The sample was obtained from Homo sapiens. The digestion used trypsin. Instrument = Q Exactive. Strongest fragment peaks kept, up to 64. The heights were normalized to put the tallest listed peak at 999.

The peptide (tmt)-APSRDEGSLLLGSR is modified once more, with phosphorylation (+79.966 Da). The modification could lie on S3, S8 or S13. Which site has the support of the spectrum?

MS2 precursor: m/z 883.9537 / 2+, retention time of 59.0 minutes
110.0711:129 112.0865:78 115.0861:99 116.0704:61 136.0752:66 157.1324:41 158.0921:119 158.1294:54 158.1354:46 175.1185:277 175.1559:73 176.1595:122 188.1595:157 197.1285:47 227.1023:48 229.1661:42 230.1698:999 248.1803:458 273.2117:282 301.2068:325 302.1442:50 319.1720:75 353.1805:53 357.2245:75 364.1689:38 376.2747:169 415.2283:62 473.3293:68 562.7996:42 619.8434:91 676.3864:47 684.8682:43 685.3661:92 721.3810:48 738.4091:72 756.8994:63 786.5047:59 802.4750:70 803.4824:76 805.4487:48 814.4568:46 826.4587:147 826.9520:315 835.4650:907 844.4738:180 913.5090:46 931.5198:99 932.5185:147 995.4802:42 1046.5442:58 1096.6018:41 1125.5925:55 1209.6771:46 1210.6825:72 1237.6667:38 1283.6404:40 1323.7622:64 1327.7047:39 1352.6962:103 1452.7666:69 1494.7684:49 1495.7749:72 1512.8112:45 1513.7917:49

It is on S3, making the peptide (tmt)-APS(ph)RDEGSLLLGSR. y8 at 802.4750, y9 at 931.5198 and y10 at 1046.5442: consistent with S3, not with S8. The site that agrees with y3 at 319.1720, y8 at 802.4750 and y9 at 931.5198 is S3 and not S13.

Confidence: 0.99
Marked peaks:
  112.0865 imm(R-NH3)
  158.0921 y1-NH3
  175.1185 y1
  230.1698 tag ion
  273.2117 a1
  301.2068 b1
  302.1442 y3-NH3
  319.1720 y3
  415.2283 y4-NH3
  562.7996 b9-H3PO4^2+
  684.8682 y13-H3PO4^2+
  738.4091 b5-H3PO4
  802.4750 y8
  913.5090 y9-H2O
  931.5198 y9
  1046.5442 y10
  1237.6667 b10-H3PO4